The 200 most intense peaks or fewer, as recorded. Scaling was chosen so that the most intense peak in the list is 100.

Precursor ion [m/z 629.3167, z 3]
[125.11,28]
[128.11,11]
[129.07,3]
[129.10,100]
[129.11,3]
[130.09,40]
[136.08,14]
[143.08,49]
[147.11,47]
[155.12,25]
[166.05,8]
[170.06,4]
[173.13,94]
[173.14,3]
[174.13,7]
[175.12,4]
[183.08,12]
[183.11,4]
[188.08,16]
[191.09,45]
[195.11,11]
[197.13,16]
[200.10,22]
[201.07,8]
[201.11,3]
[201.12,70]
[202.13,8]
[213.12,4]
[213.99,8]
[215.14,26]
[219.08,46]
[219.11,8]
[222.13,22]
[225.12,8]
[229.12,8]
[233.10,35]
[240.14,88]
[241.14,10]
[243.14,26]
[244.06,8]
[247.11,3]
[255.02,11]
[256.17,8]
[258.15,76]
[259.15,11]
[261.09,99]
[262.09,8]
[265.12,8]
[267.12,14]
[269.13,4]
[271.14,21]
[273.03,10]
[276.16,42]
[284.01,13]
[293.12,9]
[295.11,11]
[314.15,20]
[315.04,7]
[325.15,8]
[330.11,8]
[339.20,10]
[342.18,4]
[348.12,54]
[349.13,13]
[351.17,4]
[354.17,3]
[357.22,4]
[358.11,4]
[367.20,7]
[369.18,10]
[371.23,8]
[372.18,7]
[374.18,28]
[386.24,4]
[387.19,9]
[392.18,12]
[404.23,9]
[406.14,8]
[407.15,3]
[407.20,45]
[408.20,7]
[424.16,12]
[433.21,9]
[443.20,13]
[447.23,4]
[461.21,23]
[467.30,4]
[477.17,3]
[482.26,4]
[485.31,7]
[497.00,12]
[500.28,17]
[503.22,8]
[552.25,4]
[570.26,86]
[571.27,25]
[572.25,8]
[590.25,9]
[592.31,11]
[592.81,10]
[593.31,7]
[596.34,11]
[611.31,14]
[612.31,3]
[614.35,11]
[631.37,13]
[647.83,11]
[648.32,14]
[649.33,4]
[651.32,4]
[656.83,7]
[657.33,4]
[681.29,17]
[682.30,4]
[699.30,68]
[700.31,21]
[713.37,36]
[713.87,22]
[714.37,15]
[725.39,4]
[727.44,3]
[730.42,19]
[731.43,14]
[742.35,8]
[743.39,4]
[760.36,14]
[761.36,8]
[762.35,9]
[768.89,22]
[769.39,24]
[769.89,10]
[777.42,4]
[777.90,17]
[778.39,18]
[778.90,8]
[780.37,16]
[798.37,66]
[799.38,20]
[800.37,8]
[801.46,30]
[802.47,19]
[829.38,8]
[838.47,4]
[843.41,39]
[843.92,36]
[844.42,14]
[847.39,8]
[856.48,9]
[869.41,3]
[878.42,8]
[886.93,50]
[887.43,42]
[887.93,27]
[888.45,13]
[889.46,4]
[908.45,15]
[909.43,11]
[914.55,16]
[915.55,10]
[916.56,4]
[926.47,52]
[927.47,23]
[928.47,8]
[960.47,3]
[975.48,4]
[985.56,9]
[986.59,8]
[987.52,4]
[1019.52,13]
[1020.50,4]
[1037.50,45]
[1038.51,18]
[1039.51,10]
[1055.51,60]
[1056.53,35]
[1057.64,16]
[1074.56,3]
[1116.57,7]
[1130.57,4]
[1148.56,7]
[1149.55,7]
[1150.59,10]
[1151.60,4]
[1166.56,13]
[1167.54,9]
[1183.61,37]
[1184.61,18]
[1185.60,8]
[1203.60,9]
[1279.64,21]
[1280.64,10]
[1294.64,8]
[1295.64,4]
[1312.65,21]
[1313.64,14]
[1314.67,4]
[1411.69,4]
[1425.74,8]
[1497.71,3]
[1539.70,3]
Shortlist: {"LSMEIEKEKVEYMEK": 0.99}
Modifications: none; Molecular formula: C82H136N18O28S2; Monoisotopic mass: 1884.9213 Da; Species: Homo sapiens; Precursor neutral mass: 1884.928 Da
Explained peaks:
147.11	y1 +K
276.16	y2 +E
407.20	y3 +M
570.26	y4 +Y
699.30	y5 +E
798.37	y6 +V
926.47	y7 +K
1055.51	y8 +E
1183.61	y9 +K
592.31	y9(2+)
1312.65	y10 +E
656.83	y10(2+)
1425.74	y11 +I
713.37	y11(2+)
777.90	y12(2+) +E
843.41	y13(2+) +M
886.93	y14(2+) +S
201.12	b2 +LS
461.21	b4 +ME
960.47	b8
129.10	y1-H2O
130.09	y1-NH3
258.15	y2-H2O
552.25	y4-H2O
681.29	y5-H2O
780.37	y6-H2O
908.45	y7-H2O
1037.50	y8-H2O
1294.64	y10-H2O
647.83	y10-H2O(2+)
768.89	y12-H2O(2+)
878.42	y14-NH3(2+)
183.11	b2-H2O
314.15	b3-H2O
443.20	b4-H2O
173.13	a2
433.21	a4
191.09	int SM-CO
201.07	int SM-H2O
215.14	int EI-CO
219.08	int SM
225.12	int EI-H2O
229.12	int VE
233.10	int ME-CO
243.14	int EI
261.09	int ME
265.12	int EY-CO
267.12	int YM-CO
293.12	int EY
295.11	int YM
330.11	int SME-H2O
339.20	int EKV-H2O
348.12	int SME
354.17	int EIE-H2O
357.22	int EKV
369.18	int EKE-H2O
371.23	int IEK
372.18	int EIE
374.18	int MEI
386.24	int KEK
387.19	int EKE
392.18	int VEY
406.14	int EYM-H2O
424.16	int EYM
485.31	int KEKV
500.28	int EIEK
503.22	int MEIE
136.08	Y immonium
174.13	a2 iso1
202.13	b2 iso1
259.15	y2-H2O iso1
262.09	int ME iso1
349.13	int SME iso1
407.15	int EYM-H2O iso1
408.20	y3 iso1
571.27	y4 iso1
592.81	y9(2+) iso1
593.31	y9(2+) iso2
648.32	y10-H2O(2+) iso1
657.33	y10(2+) iso1
700.31	y5 iso1
713.87	y11(2+) iso1
769.39	y12-H2O(2+) iso1
769.89	y12-H2O(2+) iso2
778.39	y12(2+) iso1
778.90	y12(2+) iso2
799.38	y6 iso1
843.92	y13(2+) iso1
844.42	y13(2+) iso2
887.43	y14(2+) iso1
887.93	y14(2+) iso2
927.47	y7 iso1
928.47	y7 iso2
1038.51	y8-H2O iso1
1039.51	y8-H2O iso2
1184.61	y9 iso1
1295.64	y10-H2O iso1
1313.64	y10 iso1

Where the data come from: The sample was prepared from Homo sapiens. The sample was digested using trypsin. Which fragmentation method? HCD.